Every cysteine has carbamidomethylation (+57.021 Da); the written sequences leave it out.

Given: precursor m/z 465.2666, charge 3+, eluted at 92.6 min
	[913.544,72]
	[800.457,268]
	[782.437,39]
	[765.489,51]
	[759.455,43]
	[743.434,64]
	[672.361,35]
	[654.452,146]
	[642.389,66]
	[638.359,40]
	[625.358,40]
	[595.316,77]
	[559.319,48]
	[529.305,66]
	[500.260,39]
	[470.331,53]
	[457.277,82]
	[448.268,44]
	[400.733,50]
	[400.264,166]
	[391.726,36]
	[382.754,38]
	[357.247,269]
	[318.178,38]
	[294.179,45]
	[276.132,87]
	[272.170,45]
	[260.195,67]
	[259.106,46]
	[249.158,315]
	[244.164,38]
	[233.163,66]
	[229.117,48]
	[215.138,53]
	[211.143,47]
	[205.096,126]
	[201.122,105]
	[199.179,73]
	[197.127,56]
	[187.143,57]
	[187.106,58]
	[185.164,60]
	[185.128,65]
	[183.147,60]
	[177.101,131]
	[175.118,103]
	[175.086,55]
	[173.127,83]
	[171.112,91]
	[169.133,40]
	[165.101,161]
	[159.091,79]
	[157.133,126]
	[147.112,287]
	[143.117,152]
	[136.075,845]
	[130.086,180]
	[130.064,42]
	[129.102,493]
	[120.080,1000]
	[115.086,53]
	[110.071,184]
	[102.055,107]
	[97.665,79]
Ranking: {"YIGFLGTLEPRK": 0.99}
Mass error: +1.0 ppm | Share of listed intensity explained: 64% | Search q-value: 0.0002 | Measured neutral mass: 1392.778 Da
Annotated peaks:
	[913.544,72] y8
	[800.457,268] y7
	[782.437,39] n/a
	[765.489,51] n/a
	[759.455,43] n/a
	[743.434,64] y6
	[672.361,35] n/a
	[654.452,146] n/a
	[642.389,66] y5
	[638.359,40] n/a
	[625.358,40] y5-NH3
	[595.316,77] n/a
	[559.319,48] y10++
	[529.305,66] y4
	[500.260,39] n/a
	[470.331,53] n/a
	[457.277,82] y8++
	[448.268,44] y8-H2O++
	[400.733,50] y7++
	[400.264,166] y3
	[391.726,36] y7-H2O++
	[382.754,38] n/a
	[357.247,269] n/a
	[318.178,38] internal IGF
	[294.179,45] n/a
	[276.132,87] n/a
	[272.170,45] n/a
	[260.195,67] n/a
	[259.106,46] n/a
	[249.158,315] a2
	[244.164,38] n/a
	[233.163,66] n/a
	[229.117,48] n/a
	[215.138,53] internal TL
	[211.143,47] n/a
	[205.096,126] internal GF
	[201.122,105] n/a
	[199.179,73] n/a
	[197.127,56] internal TL-H2O
	[187.143,57] internal TL-CO
	[187.106,58] n/a
	[185.164,60] n/a
	[185.128,65] n/a
	[183.147,60] n/a
	[177.101,131] internal GF-CO
	[175.118,103] n/a
	[175.086,55] n/a
	[173.127,83] n/a
	[171.112,91] internal IG
	[169.133,40] n/a
	[165.101,161] n/a
	[159.091,79] n/a
	[157.133,126] n/a
	[147.112,287] y1
	[143.117,152] internal IG-CO
	[136.075,845] Y immonium
	[130.086,180] y1-NH3
	[130.064,42] n/a
	[129.102,493] y1-H2O
	[120.080,1000] F immonium
	[115.086,53] n/a
	[110.071,184] n/a
	[102.055,107] E immonium
	[97.665,79] n/a

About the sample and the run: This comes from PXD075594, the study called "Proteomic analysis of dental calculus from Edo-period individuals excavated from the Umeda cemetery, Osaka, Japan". Sample conditions: organism: Homo sapiens; material: dental calculus (archaeological). The protein sample was treated with trypsin for digestion. Measured on Q Exactive Plus (HCD).